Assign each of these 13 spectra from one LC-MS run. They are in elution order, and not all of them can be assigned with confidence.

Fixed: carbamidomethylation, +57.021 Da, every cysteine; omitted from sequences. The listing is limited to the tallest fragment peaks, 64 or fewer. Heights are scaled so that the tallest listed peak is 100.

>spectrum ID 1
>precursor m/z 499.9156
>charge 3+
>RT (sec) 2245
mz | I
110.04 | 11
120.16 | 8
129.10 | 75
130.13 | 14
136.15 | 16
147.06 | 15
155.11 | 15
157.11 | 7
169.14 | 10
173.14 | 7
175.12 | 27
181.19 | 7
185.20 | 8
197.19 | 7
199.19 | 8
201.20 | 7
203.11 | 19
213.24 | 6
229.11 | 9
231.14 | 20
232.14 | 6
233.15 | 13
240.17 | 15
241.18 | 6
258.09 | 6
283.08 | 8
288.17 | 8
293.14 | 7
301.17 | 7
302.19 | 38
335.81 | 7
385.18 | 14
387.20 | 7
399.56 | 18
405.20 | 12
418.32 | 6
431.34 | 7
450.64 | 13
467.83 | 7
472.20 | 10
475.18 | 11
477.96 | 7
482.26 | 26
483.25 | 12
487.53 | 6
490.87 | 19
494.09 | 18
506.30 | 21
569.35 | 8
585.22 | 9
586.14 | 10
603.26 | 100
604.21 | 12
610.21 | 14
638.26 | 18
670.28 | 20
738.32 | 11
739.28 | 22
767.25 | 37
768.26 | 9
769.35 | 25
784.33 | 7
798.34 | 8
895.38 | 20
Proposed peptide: [Acetyl]-REFYEKPTTER
Estimated confidence: weak, 50%
Precursor neutral mass: 1496.725 Da
Peaks accounted for: 120.16 = imm. F, 136.15 = imm. Y, 157.11 = y1-H2O, 175.12 = y1, 199.19 = b1, 203.11 = y3(2+), 302.19 = y5(2+), 387.20 = y3-H2O, 405.20 = y3, 475.18 = b3, 494.09 = precursor-H2O(3+), 506.30 = y4, 603.26 = y5, 604.21 = y5 13C, 638.26 = b4, 767.25 = b5, 768.26 = b5 13C, 895.38 = b6

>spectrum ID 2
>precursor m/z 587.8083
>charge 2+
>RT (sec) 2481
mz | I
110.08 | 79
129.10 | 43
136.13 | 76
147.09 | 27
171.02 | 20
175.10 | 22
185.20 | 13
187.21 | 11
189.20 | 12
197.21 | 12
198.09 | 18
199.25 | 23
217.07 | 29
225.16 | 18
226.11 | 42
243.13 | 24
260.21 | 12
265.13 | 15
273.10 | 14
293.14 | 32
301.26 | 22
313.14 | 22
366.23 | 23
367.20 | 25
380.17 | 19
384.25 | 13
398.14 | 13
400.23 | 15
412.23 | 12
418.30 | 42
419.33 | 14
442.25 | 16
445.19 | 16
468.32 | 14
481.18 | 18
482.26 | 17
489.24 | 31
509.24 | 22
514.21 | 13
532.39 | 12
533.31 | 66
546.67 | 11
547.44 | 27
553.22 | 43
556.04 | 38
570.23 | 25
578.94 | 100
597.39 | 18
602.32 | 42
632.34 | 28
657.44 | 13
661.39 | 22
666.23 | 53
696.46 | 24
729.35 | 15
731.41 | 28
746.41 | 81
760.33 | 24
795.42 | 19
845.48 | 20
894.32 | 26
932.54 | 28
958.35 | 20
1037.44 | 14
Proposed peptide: QNSVNVN[Deamidated]GTLK
Estimated confidence: very strong, 98%
Modified residues: deamidation on N7
Mass error: +2.6 ppm
Precursor neutral mass: 1173.602 Da
Peaks accounted for: 129.10 = y1-H2O, 147.09 = y1, 225.16 = b2-H2O, 226.11 = b2-NH3, 243.13 = b2, 260.21 = y2, 313.14 = b3-NH3, 400.23 = y4-H2O, 412.23 = b4-NH3, 418.30 = y4, 419.33 = y4 13C, 533.31 = y5, 578.94 = precursor-H2O(2+), 632.34 = y6, 729.35 = y7-NH3 or a7, 746.41 = y7, 845.48 = y8, 932.54 = y9

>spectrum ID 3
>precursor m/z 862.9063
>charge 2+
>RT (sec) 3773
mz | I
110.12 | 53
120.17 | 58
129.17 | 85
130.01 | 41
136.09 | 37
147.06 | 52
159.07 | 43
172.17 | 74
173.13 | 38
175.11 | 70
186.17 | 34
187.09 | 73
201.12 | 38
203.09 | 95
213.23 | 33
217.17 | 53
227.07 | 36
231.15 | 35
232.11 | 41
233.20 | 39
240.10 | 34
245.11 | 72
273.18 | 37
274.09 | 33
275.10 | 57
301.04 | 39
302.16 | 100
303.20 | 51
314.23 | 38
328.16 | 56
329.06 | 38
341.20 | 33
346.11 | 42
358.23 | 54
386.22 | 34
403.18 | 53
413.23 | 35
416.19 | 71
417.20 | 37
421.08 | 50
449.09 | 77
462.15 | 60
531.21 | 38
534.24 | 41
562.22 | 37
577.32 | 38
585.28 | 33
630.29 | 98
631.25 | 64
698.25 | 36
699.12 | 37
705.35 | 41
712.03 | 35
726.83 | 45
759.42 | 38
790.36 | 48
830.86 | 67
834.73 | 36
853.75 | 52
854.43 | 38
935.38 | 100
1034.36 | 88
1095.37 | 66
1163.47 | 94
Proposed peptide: GNTPFLSW[Dioxidation]CVQQGAK
Estimated confidence: strong, 90%
Modified residues: dioxidation on W8
Mass error: -0.4 ppm
Precursor neutral mass: 1723.798 Da
Peaks accounted for: 120.17 = imm. F, 147.06 = y1, 172.17 = b2, 245.11 = a3, 273.18 = b3, 275.10 = y3, 403.18 = y4, 531.21 = y5, 630.29 = y6 or b6, 726.83 = y12(2+), 790.36 = y7, 853.75 = precursor-H2O(2+), 935.38 = b8, 1095.37 = y9 or b9

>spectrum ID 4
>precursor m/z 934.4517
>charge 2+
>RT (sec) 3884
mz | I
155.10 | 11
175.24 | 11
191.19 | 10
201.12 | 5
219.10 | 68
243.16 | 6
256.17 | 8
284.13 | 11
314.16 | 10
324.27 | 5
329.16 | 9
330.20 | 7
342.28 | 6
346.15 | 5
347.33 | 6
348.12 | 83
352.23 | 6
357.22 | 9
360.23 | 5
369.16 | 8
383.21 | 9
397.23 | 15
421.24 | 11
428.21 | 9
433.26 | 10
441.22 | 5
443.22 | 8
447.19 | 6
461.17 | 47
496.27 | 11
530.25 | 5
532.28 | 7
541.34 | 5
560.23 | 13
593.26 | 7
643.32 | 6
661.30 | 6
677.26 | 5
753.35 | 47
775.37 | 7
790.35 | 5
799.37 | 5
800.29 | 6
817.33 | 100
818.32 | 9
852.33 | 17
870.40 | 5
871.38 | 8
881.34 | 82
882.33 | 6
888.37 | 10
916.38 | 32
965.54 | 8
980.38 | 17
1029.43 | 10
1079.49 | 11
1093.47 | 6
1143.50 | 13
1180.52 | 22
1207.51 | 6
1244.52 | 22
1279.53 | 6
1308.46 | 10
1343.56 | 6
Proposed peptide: M[Oxidation]AELVTNLVPTMDM[Dioxidation]VR
Estimated confidence: weak, 45%
Alternative assignments: M[Oxidation]AELVTNLVPTM[Dioxidation]DMVR (weak, 45%)
Precursor neutral mass: 1866.889 Da
Peaks accounted for, taking the likeliest candidate: 175.24 = y1, 191.19 = a2, 201.12 = b2-H2O, 219.10 = b2, 256.17 = y2-H2O, 348.12 = b3, 433.26 = a4, 443.22 = b4-H2O, 461.17 = b4, 532.28 = a5, 560.23 = b5, 643.32 = b6-H2O, 661.30 = b6, 775.37 = b7, 870.40 = b8-H2O, 871.38 = b8-NH3, 881.34 = y7, 882.33 = y7 13C, 888.37 = b8, 980.38 = y8, 1093.47 = y9, 1207.51 = y10, 1308.46 = y11

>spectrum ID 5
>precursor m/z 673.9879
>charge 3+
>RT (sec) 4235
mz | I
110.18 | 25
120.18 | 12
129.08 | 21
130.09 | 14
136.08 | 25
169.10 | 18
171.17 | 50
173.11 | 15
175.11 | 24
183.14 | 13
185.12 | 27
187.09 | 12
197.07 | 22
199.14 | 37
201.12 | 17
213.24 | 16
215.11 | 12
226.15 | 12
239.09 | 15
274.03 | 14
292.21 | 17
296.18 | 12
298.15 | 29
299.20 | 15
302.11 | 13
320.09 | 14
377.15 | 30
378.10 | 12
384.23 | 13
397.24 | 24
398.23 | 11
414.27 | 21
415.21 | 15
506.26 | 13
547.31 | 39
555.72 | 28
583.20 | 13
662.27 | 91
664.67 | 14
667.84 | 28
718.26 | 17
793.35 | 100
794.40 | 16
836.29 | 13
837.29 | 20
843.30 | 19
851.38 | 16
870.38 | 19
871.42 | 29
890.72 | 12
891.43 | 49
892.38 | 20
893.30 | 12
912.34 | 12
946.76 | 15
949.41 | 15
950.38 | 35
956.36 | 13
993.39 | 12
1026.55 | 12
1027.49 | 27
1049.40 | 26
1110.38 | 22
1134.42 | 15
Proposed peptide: VVGDHMGM[Oxidation]LATVMN[Deamidated]GLAMR
Estimated confidence: weak, 60%
Alternative assignments: VVGDHM[Oxidation]GMLATVMN[Deamidated]GLAMR (weak, 40%)
Precursor neutral mass: 2018.942 Da
Peaks accounted for, taking the likeliest candidate: 110.18 = imm. H, 171.17 = a2, 175.11 = y1, 199.14 = b2, 320.09 = b6(2+), 377.15 = y3, 397.24 = y7(2+), 547.31 = y5, 555.72 = b11-H2O(2+), 662.27 = y6, 793.35 = y7, 794.40 = y7 13C, 843.30 = b8, 892.38 = y8, 893.30 = y8 13C, 956.36 = b9, 993.39 = y9, 1027.49 = b10

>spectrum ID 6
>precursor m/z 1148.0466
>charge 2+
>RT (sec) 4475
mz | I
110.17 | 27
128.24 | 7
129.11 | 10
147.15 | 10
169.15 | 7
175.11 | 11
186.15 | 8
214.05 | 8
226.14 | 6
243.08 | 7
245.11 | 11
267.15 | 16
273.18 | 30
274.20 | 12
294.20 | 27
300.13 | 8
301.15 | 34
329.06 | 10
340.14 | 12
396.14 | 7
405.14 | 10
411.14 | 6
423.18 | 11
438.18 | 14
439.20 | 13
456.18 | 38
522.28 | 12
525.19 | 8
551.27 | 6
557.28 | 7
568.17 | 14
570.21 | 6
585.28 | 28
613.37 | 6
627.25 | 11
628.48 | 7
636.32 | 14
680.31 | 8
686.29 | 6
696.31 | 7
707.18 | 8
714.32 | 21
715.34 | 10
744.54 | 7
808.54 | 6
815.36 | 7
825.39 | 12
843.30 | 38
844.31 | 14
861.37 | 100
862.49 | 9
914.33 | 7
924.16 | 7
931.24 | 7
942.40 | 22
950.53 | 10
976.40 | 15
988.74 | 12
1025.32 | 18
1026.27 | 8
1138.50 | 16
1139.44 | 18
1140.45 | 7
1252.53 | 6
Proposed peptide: [Acetyl]-LYHEEEVTLYDPQNVEFK
Estimated confidence: strong, 85%
Modified residues: acetylation on the N-terminus
Mass error: +1.9 ppm
Precursor neutral mass: 2294.079 Da
Peaks accounted for: 110.17 = imm. H, 129.11 = y1-H2O, 147.15 = y1, 294.20 = y2, 301.15 = b2-H2O, 405.14 = y3-H2O, 423.18 = y3, 438.18 = b3-H2O, 456.18 = b3, 522.28 = y4, 557.28 = a4, 570.21 = y9(2+), 585.28 = b4, 627.25 = y10(2+), 636.32 = y5, 686.29 = a5, 696.31 = b5-H2O, 714.32 = b5, 715.34 = b5 13C, 815.36 = a6, 825.39 = b6-H2O, 843.30 = b6, 844.31 = b6 13C, 861.37 = y7, 862.49 = y7 13C, 914.33 = a7, 942.40 = b7, 976.40 = y8, 1138.50 = b9-H2O, 1252.53 = y10

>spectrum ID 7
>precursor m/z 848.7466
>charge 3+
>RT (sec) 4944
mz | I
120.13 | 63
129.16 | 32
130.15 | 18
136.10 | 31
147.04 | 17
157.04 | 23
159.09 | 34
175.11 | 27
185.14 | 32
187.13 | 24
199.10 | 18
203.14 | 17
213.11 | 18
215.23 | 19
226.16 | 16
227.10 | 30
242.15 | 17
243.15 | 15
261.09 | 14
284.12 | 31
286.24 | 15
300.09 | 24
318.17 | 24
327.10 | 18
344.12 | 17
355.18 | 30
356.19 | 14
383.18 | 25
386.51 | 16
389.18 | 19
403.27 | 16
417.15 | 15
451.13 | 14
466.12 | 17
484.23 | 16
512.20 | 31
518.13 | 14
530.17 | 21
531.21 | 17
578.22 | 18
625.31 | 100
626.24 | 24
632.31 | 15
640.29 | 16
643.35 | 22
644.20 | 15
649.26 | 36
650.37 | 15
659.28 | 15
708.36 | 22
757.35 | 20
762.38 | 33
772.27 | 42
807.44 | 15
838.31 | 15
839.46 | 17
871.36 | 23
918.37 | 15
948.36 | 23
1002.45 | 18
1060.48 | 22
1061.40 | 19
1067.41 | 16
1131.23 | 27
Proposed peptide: TTDVTGTIELPEGVEMVM[Oxidation]PGD[Dehydrated]NIK
Estimated confidence: weak, 45%
Precursor neutral mass: 2543.218 Da
Peaks accounted for: 147.04 = y1, 175.11 = a2, 203.14 = b2, 242.15 = y2-H2O, 300.09 = b3-H2O, 318.17 = b3, 389.18 = a4, 417.15 = b4, 518.13 = b5, 625.31 = y6, 626.24 = y6 13C, 757.35 = y14(2+), 772.27 = y7, 871.36 = y8, 918.37 = b9, 1002.45 = y9

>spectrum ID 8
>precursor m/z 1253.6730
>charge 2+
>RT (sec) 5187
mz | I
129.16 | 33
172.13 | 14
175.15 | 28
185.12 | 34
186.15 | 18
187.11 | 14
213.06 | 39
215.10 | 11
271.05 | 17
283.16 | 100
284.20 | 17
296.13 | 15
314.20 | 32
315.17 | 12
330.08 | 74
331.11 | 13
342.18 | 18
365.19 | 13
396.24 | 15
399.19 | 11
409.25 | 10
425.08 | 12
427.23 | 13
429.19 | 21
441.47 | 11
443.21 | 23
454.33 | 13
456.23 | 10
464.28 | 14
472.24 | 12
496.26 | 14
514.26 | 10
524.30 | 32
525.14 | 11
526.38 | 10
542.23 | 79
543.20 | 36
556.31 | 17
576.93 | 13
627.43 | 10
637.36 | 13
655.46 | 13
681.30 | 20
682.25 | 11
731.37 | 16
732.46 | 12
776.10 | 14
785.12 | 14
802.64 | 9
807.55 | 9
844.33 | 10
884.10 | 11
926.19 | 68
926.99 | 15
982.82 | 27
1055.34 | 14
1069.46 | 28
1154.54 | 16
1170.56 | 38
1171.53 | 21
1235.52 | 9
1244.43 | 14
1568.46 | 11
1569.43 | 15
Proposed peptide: IVTLDIPGKPWDTPQLANELER at M+1
Estimated confidence: very strong, 99%
Modified residues: none
Precursor neutral mass: 2505.331 Da (M+1 peak)
Peaks accounted for: 175.15 = y1, 185.12 = a2, 213.06 = b2, 296.13 = b3-H2O, 314.20 = b3, 399.19 = y3-H2O or a4, 409.25 = b4-H2O, 427.23 = b4, 514.26 = a5, 524.30 = b5-H2O, 525.14 = b5-H2O 13C, 542.23 = b5, 543.20 = b5 13C, 627.43 = a6, 637.36 = b6-H2O, 655.46 = b6, 731.37 = y6, 785.12 = y13(2+), 844.33 = y7, 926.19 = y16(2+), 1069.46 = y9, 1170.56 = y10, 1171.53 = y10 13C, 1244.43 = precursor-H2O(2+)

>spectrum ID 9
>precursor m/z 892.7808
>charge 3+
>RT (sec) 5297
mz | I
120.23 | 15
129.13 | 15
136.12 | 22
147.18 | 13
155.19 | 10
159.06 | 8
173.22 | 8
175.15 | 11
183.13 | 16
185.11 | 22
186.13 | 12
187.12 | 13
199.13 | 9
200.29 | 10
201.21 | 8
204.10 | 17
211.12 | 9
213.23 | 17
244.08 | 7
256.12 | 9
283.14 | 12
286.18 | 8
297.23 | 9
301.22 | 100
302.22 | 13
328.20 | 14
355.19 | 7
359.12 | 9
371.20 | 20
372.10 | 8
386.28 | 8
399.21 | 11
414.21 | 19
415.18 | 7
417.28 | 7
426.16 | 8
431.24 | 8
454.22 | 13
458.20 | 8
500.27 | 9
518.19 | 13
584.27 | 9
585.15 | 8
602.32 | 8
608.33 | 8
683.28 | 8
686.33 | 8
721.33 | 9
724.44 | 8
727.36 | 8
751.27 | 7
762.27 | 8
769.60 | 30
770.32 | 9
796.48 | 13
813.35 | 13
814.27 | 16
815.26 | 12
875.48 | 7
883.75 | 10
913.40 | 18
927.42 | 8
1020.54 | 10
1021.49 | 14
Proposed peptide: IVDAQ[Deamidated]GNDVLIPGTDM[Oxidation]PAQYFLPGK
Estimated confidence: weak, 40%
Alternative assignments: IVDAQGN[Deamidated]DVLIPGTDM[Oxidation]PAQYFLPGK (very weak, 35%); IVDAQGNDVLIPGTDM[Oxidation]PAQ[Deamidated]YFLPGK (very weak, 20%)
Precursor neutral mass: 2675.321 Da
Peaks accounted for, taking the likeliest candidate: 129.13 = y1-H2O, 136.12 = imm. Y, 147.18 = y1, 185.11 = a2, 187.12 = y2-NH3, 204.10 = y2, 213.23 = b2, 283.14 = y3-H2O, 301.22 = y3, 328.20 = b3, 371.20 = a4, 399.21 = b4, 414.21 = y4, 415.18 = y4 13C, 500.27 = a5, 584.27 = y10(2+), 721.33 = y13(2+), 724.44 = y6, 769.60 = y14(2+), 814.27 = b8, 913.40 = b9, 1020.54 = y9

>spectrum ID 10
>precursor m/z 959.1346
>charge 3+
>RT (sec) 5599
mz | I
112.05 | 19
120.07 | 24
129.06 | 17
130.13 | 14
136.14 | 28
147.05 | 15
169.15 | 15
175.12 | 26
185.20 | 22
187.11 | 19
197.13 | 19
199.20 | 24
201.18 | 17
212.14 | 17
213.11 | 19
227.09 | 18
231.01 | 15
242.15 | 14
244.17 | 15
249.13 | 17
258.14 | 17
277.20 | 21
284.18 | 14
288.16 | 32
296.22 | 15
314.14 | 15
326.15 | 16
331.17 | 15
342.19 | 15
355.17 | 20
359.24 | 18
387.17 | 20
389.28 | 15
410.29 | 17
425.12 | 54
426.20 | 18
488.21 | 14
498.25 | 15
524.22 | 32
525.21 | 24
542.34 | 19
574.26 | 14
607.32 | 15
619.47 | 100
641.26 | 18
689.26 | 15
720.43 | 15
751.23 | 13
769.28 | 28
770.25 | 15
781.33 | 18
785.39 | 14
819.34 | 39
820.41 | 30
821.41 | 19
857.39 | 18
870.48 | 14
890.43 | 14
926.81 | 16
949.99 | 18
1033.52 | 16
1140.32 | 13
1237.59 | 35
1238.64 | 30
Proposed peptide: DDGVTPEYTYDPNAVPPLQITYLHR at M+1
Estimated confidence: moderate, 75%
Alternative assignments: DDGVTPEYTYDPN[Deamidated]AVPPLQITYLHR (very weak, 15%)
Organism: Salmonella phage
Precursor neutral mass: 2874.382 Da (M+1 peak)
Peaks accounted for, taking the likeliest candidate: 136.14 = imm. Y, 175.12 = y1, 213.11 = b2-H2O or y3(2+), 231.01 = b2, 288.16 = b3, 387.17 = b4, 425.12 = y3, 426.20 = y3 13C, 488.21 = b5, 619.47 = y10(2+), 689.26 = y5, 785.39 = y6-NH3, 819.34 = b15(2+), 1237.59 = y10, 1238.64 = y10 13C

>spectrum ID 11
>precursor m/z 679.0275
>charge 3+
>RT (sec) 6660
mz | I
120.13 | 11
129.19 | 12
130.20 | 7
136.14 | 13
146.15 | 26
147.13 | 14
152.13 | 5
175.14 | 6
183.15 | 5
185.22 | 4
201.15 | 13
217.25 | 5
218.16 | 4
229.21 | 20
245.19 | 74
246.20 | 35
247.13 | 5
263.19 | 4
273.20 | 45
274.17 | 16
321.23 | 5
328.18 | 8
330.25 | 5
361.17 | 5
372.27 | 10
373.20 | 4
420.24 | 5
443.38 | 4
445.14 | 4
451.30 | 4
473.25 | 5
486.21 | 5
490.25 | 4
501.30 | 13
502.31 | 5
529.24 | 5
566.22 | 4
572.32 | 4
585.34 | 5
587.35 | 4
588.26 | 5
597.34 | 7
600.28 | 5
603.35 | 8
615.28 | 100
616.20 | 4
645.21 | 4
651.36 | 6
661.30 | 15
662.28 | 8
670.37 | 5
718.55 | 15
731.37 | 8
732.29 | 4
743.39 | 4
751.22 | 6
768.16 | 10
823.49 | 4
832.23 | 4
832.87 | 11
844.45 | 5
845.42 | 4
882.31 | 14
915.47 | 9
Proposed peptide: [Delta:H(2)C(2)]-VFVEVFDEEALKLEDVK
Estimated confidence: strong, 85%
Modified residues: an acetaldehyde adduct on the N-terminus
Mass error: +2.2 ppm
Precursor neutral mass: 2034.061 Da
Peaks accounted for: 120.13 = imm. F, 129.19 = y1-H2O, 147.13 = y1, 229.21 = y2-NH3, 245.19 = a2, 246.20 = y2, 273.20 = b2, 361.17 = y3, 372.27 = b3, 373.20 = b3 13C, 490.25 = y4, 501.30 = b4, 502.31 = b4 13C, 585.34 = y5-H2O, 600.28 = b5, 603.35 = y5, 718.55 = y12(2+), 731.37 = y6, 732.29 = y6 13C, 768.16 = y13(2+), 832.87 = y14(2+), 882.31 = y15(2+), 915.47 = y8

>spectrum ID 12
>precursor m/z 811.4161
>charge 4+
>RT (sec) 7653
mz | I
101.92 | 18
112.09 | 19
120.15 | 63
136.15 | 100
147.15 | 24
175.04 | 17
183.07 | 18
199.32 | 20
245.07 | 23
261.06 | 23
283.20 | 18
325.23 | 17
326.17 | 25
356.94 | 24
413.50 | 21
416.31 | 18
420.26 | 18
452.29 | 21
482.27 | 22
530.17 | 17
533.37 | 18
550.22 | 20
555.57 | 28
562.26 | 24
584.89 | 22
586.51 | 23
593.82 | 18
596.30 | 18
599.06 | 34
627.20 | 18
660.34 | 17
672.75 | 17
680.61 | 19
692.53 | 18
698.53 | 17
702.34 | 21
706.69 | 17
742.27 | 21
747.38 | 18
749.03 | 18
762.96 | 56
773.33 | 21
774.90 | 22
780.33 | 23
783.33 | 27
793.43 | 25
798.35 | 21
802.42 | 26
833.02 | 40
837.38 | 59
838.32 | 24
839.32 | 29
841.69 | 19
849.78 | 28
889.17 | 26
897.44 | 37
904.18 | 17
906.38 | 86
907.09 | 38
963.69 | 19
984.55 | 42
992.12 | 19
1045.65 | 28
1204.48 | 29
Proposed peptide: IPNLLNFHQM[Oxidation]SNVASELIGYFGSLQSAFK at M+1
Estimated confidence: strong, 90%
Modified residues: oxidation on M10
Organism: Salmonella phage
Precursor neutral mass: 3241.635 Da (M+1 peak)
Peaks accounted for: 120.15 = imm. F, 136.15 = imm. Y, 147.15 = y1, 183.07 = a2 or y3(2+), 325.23 = b3, 420.26 = b4-H2O, 452.29 = y4, 533.37 = b5-H2O, 562.26 = y5-H2O, 762.96 = b13(2+), 780.33 = y7, 798.35 = b14(2+), 833.02 = b15-H2O(2+), 837.38 = y8, 838.32 = y8 13C, 897.44 = b16-H2O(2+), 906.38 = b16(2+), 984.55 = y9, 1204.48 = y11

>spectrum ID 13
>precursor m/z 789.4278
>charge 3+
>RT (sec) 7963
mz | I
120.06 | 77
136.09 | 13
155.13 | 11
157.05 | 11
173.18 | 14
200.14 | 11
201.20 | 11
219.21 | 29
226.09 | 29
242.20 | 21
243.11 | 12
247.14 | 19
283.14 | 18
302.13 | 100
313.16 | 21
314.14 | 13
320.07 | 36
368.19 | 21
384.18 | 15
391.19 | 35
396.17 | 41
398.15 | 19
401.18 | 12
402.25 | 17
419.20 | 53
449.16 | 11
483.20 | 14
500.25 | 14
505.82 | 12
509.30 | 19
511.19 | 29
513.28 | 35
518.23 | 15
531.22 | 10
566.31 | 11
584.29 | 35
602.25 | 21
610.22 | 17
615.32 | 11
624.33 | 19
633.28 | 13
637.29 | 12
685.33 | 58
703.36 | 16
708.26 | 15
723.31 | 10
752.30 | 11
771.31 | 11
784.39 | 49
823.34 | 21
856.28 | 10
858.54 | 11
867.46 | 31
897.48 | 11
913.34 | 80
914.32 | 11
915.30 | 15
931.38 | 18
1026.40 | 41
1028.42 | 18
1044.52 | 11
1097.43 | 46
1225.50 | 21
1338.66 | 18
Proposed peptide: no confident match
Precursor neutral mass: 2365.262 Da

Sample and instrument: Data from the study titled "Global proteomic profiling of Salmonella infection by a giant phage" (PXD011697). The sample material stems from Salmonella phage SPN3US. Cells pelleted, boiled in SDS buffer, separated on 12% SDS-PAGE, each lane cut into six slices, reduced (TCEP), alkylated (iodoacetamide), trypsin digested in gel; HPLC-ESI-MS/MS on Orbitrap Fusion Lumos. The sample: material: cells; medium: M9CA medium with glucose. Digestion was done with trypsin. The peptides were measured on Orbitrap Fusion Lumos. Fragment masses are of low resolution, good to about 0.5 m/z.